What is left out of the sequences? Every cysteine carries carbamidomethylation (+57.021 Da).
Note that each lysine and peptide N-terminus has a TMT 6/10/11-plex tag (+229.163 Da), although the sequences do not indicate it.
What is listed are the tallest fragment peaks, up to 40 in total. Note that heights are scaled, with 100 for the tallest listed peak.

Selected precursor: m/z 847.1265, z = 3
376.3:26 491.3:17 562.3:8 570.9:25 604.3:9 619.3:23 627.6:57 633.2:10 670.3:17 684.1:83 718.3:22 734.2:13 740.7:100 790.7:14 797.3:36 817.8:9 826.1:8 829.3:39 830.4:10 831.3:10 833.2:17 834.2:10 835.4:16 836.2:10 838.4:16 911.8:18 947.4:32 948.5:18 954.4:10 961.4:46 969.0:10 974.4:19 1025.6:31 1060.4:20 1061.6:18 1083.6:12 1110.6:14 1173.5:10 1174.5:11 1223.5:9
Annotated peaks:
376.3,y1
491.3,y2
604.3,y3
718.3,y4
833.2,y5
947.4,y6
1060.4,y7
1173.5,y8
570.9,b7^2+
627.6,b8^2+
684.1,b9^2+
740.7,b10^2+
797.3,b11^2+
911.8,b13^2+
834.2,y5 iso1
948.5,y6 iso1
Candidate: AYNHYFDLIIINDNLDK (99%)
Mods: only the fixed ones
Elemental formula: C112[13C]8H181N25[15N]2O33
Calculated monoisotopic mass: 2538.3524 Da
Mass error: +2.1 ppm
Share of listed intensity explained: 57%
Backbone bonds with an ion: 10 of 16
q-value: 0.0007
Protein match: Protein PALS2 (PALS2, Q9NZW5)
Protein positions: 499-515
Order not fixed by the main ion series: A1-D7

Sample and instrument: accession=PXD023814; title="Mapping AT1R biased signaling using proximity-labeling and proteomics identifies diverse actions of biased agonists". The sample material stems from Homo sapiens. Recorded for this sample: material: cells (streptavidin-enriched proximity-labeled proteins); genotype: doxycycline-inducible AT1R-APEX overexpression; extract: biotin-streptavidin enrichment; method: TMT multiplexed labeling, Orbitrap. Proteins were subjected to digestion with trypsin. Fragmentation method: CID. Fragments were measured at unit resolution, so match them within 0.5 m/z.